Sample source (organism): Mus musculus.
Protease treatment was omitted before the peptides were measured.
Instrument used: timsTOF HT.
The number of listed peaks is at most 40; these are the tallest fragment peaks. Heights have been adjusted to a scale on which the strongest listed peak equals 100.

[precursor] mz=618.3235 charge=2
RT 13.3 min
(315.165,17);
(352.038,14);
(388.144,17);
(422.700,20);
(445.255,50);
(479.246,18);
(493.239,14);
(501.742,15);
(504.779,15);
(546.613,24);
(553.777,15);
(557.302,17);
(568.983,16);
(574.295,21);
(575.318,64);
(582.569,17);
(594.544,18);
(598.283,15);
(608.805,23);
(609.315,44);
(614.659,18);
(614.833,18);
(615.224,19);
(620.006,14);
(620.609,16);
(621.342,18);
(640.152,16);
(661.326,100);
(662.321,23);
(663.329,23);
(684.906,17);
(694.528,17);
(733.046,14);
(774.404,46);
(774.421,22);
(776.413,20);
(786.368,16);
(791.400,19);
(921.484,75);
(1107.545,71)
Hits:
- KGEFLSEGGGVR (confidence 99%)
Mods: none; Elemental formula: C53H86N16O18; Precursor error: +1.5 ppm; Protein match: Fibrinogen alpha chain (Fga, E9PV24); Neutral mass: 1234.632 Da
Annotation:
315.165: b3
445.255: y5
557.302: b5-H2O
574.295: y6
575.318: b5
609.315: precursor-H2O++
661.326: y7
774.404: y8
791.400: b7
921.484: y9
1107.545: y11